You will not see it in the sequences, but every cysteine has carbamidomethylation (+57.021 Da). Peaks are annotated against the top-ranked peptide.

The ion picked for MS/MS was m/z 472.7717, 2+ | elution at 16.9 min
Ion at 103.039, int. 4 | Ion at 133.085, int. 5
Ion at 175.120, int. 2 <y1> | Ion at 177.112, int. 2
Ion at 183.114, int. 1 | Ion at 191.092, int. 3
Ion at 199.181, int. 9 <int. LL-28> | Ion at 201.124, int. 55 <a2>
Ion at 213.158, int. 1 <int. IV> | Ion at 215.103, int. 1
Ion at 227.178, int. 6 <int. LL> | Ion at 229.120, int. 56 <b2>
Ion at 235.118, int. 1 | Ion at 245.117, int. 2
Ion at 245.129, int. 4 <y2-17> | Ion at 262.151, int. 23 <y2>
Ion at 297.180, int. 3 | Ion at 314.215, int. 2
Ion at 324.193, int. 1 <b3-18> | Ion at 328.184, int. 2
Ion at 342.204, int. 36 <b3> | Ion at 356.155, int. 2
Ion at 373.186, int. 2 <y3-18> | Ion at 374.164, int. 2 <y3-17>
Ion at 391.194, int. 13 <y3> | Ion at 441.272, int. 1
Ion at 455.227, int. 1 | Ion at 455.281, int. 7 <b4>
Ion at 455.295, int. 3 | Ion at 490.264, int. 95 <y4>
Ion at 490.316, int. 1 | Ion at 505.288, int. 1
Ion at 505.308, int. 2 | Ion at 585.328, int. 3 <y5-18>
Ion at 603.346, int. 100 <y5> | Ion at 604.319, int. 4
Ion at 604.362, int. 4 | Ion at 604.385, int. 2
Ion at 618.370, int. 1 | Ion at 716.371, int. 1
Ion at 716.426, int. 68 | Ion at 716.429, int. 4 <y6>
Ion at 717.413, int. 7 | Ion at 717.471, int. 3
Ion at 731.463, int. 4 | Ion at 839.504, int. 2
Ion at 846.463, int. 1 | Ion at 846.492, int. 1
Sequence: DLLIVESR
Confidence: confident, 99%
Also possible: none close
PTMs: none | Molecular formula: C41H73N11O14 | Theoretical neutral mass: 943.5338 Da | Error: -5.3 ppm | Intensity explained: 76% | Bonds covered: 6 of 7

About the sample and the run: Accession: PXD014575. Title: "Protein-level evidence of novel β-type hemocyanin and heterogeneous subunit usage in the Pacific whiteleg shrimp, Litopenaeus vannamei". Sample organism: Penaeus vannamei. Experimental condition: material: hemolymph. Protease: trypsin. These spectra were measured on TripleTOF 5600.